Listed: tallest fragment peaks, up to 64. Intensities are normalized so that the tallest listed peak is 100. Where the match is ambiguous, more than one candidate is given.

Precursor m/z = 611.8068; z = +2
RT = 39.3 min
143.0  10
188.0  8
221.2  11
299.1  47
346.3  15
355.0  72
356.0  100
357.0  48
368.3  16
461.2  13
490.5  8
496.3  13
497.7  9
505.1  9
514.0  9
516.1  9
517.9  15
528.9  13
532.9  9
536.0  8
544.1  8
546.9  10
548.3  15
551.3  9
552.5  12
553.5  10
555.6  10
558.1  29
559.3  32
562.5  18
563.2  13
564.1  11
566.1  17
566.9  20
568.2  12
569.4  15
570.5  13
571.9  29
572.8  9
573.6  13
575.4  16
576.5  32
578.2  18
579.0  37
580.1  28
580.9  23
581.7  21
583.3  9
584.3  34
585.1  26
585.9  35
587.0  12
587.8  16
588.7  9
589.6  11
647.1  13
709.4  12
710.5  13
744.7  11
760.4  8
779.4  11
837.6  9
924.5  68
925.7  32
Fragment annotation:
y3 +AQK: 346.3
y4 +D: 461.2
y5 +T: 562.5
y6 +F: 709.4
y7 +Q: 837.6
y8 +S: 924.5
b2 +(cam)-IQ: 299.1
b3-H2O: 368.3
b4-H2O: 496.3
Proposed peptide: (cam)-IQSQFTDAQK (0.70)
Observed mass: 1221.599 Da

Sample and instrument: Organism: Homo sapiens. Sample conditions: strain: 38HK (HPV38 E6/E7-transformed keratinocytes); material: nuclear protein extract; extract: tandem affinity purification (IgG then calmodulin). Cleavage enzyme: trypsin. Tandem mass spectra were obtained on LTQ Orbitrap Elite by means of CID fragmentation. Low-resolution MS/MS; allow 0.5 m/z on fragment masses.